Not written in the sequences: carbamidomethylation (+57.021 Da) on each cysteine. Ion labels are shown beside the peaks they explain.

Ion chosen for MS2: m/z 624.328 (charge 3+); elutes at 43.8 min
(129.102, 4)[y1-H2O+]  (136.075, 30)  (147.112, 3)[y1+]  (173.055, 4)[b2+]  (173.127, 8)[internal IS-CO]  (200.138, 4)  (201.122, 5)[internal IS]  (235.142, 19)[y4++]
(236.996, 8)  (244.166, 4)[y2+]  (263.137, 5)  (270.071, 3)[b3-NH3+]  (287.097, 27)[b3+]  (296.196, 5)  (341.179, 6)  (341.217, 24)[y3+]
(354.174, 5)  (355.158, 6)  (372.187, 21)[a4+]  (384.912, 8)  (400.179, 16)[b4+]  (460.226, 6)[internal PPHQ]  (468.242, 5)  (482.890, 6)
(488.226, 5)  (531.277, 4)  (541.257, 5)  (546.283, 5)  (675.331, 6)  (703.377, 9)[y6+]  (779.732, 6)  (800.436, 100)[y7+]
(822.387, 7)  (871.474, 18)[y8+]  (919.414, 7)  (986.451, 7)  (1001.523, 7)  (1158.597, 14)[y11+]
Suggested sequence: GDNIISLSAEAPPHQPPK
P(correct): 0.99
Neutral mass: 1869.962 Da; Order taken from the database: G1-D2, I5-L7, S8-E10, P13-H14

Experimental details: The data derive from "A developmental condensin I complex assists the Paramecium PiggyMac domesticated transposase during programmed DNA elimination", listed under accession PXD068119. The sample originates from Paramecium tetraurelia. Proximity-labelled proteins separated in gel; plugs destained, reduced (DTT), alkylated (IAA), trypsin digested, ZipTip desalted; nano-LC C18 98-min gradient on Q Exactive Plus, positive mode, Top20 HCD DDA. Proteolysis was carried out with trypsin.